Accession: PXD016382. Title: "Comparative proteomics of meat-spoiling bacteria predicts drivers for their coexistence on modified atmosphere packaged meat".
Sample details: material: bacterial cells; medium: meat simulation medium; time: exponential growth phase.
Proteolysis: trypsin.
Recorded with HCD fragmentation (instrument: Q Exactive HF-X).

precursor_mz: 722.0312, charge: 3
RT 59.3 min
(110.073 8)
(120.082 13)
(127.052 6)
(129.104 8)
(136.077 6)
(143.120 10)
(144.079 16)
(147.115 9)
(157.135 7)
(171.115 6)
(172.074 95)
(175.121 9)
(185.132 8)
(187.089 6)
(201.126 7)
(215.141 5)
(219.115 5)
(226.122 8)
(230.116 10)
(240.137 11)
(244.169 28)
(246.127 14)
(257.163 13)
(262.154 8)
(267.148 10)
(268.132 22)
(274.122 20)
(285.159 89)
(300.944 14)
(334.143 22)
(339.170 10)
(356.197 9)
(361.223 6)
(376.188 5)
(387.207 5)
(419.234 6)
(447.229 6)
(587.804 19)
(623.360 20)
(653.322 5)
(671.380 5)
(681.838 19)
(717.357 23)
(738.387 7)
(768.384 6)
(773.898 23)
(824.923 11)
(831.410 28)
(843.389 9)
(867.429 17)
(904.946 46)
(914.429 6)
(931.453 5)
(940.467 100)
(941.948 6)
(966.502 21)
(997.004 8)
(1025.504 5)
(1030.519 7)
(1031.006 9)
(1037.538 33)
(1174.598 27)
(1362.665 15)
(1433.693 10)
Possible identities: {"NGIAFDIAGMHAVEDYVVSR": "99%"}
Formula: C95H146N26O30S | Monoisotopic mass: 2163.0419 Da | Residues whose order the peaks leave open: N1-G2, Y16-V17
Peak annotations:
(110.073 8) "imm H"
(120.082 13) "imm F"
(127.052 6) "?"
(129.104 8) "?"
(136.077 6) "imm Y"
(143.120 10) "internal GI-28"
(144.079 16) "a2"
(147.115 9) "?"
(157.135 7) "internal IA-28"
(171.115 6) "internal GI"
(172.074 95) "b2"
(175.121 9) "y1"
(185.132 8) "internal IA"
(187.089 6) "?"
(201.126 7) "?"
(215.141 5) "?"
(219.115 5) "internal AF"
(226.122 8) "?"
(230.116 10) "?"
(240.137 11) "?"
(244.169 28) "?"
(246.127 14) "?"
(257.163 13) "a3"
(262.154 8) "y2"
(267.148 10) "b3-18"
(268.132 22) "b3-17"
(274.122 20) "?"
(285.159 89) "b3"
(300.944 14) "?"
(334.143 22) "internal AFD"
(339.170 10) "b4-17"
(356.197 9) "b4"
(361.223 6) "y3"
(376.188 5) "?"
(387.207 5) "?"
(419.234 6) "?"
(447.229 6) "internal IAFD"
(587.804 19) "y10^2+"
(623.360 20) "y5"
(653.322 5) "y11^2+"
(671.380 5) "?"
(681.838 19) "y12^2+"
(717.357 23) "y13^2+"
(738.387 7) "y6"
(768.384 6) "?"
(773.898 23) "y14^2+"
(824.923 11) "?"
(831.410 28) "y15^2+"
(843.389 9) "?"
(867.429 17) "y7"
(904.946 46) "y16^2+"
(914.429 6) "?"
(931.453 5) "y17-18^2+"
(940.467 100) "y17^2+"
(941.948 6) "?"
(966.502 21) "y8"
(997.004 8) "y18^2+"
(1025.504 5) "?"
(1030.519 7) "?"
(1031.006 9) "?"
(1037.538 33) "y9"
(1174.598 27) "y10"
(1362.665 15) "y12"
(1433.693 10) "y13"